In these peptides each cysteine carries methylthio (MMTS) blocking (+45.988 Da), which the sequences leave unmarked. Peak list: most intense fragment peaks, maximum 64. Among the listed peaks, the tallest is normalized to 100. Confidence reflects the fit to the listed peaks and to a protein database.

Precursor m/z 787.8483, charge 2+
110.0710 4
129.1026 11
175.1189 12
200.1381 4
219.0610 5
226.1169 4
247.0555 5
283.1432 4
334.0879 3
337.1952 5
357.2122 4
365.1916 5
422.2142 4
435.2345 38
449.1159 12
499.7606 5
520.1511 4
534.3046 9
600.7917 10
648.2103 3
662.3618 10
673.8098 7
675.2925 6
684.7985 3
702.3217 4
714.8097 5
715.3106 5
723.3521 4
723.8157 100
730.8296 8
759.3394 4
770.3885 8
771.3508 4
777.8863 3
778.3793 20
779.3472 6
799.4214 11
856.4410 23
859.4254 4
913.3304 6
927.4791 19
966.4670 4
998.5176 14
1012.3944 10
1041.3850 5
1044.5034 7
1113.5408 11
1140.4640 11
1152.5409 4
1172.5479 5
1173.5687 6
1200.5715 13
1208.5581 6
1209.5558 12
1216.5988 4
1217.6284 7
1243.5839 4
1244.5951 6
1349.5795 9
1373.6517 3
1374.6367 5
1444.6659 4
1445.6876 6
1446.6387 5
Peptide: GAPCSDAAGHQVPYR - near certain
PTMs: only the fixed ones
Elemental formula: C65H99N21O21S2
Theoretical neutral mass: 1573.6766 Da
Matched intensity: 67%
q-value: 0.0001
From protein: Di-N-acetylchitobiase (Ctbs, Q01460)
Protein positions: 263-277
Precursor neutral mass: 1573.682 Da
Order taken from the database: P13-Y14
Fragment ions:
m/z 110.0710: imm. H
m/z 175.1189: y1
m/z 219.0610: int PC-CO
m/z 226.1169: b3
m/z 247.0555: int PC
m/z 334.0879: int PCS
m/z 365.1916: int HQV
m/z 422.2142: int GHQV
m/z 435.2345: y3
m/z 449.1159: int PCSD
m/z 499.7606: y9^2
m/z 520.1511: int PCSDA
m/z 534.3046: y4
m/z 600.7917: y11^2
m/z 648.2103: b7
m/z 662.3618: y5
m/z 675.2925: y12^2
m/z 714.8097: y13-H2O^2
m/z 715.3106: y13-NH3^2
m/z 723.8157: y13^2
m/z 759.3394: y14^2
m/z 799.4214: y6
m/z 856.4410: y7
m/z 913.3304: b10
m/z 927.4791: y8
m/z 998.5176: y9
m/z 1041.3850: b11
m/z 1113.5408: y10
m/z 1140.4640: b12
m/z 1200.5715: y11
m/z 1349.5795: y12
m/z 1446.6387: y13

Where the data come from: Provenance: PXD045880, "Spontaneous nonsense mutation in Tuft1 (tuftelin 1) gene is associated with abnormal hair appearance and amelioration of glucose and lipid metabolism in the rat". The sample is from Rattus norvegicus. Experimental condition: strain: BXH6 recombinant inbred; material: liver; genotype: Tuft1 nonsense mutant. The peptides result from digestion with trypsin. The measurements used Orbitrap Exploris 480 as the mass spectrometer and HCD for fragmentation.